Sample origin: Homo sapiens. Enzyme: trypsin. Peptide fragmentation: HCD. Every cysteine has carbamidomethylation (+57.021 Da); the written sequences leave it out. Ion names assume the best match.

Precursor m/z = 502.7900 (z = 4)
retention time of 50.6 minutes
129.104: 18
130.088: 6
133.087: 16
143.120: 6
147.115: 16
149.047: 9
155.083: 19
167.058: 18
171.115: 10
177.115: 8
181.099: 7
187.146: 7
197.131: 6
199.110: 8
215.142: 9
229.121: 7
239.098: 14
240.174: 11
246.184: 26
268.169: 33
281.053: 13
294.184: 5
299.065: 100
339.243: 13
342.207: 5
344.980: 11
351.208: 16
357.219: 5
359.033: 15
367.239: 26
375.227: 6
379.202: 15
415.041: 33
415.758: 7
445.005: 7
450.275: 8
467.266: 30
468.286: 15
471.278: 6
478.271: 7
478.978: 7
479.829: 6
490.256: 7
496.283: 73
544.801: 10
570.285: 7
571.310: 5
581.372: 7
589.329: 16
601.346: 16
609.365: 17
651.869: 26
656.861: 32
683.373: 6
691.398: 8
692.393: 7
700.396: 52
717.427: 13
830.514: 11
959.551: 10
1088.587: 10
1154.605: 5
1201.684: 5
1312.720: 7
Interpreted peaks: y1-H2O (129.104) | y1-NH3 (130.088) | internal GI-CO (143.120) | y1 (147.115) | b2 (155.083) | internal GI (171.115) | internal PT-H2O (181.099) | internal TL-CO (187.146) | internal TL-H2O (197.131) | internal PT (199.110) | internal TL (215.142) | internal VE (229.121) | a3 (240.174) | y2 (246.184) | b3 (268.169) | a4 (339.243) | internal IVE (342.207) | y3-H2O (357.219) | b4 (367.239) | y3 (375.227) | y7^2 (415.758) | y12^3 (467.266) | a5 (468.286) | y8-H2O^2 (471.278) | b5-H2O (478.271) | y4 (490.256) | b5 (496.283) | y9^2 (544.801) | internal PTLEE (570.285) | y5-H2O (571.310) | a6 (581.372) | y5 (589.329) | y10^2 (601.346) | b6 (609.365) | y11^2 (651.869) | internal PTLEEL (683.373) | y12-H2O^2 (691.398) | y12^2 (700.396) | y6 (717.427) | y7 (830.514) | y8 (959.551) | y9 (1088.587) | y10 (1201.684)
Sequence: PGIVELPTLEELKVDEVK (confidence 0.99)
PTMs: none
Chemical formula: C91H154N20O30
Theoretical neutral mass: 2007.1140 Da
Error: +8.4 ppm
Explained intensity: 63%
From protein: NADH dehydrogenase [ubiquinone] 1 alpha subcomplex subunit 8 (NDUFA8, P51970)
Organism: Homo sapiens
Observed mass: 2007.131 Da
Order not fixed by the main ion series: P1-G2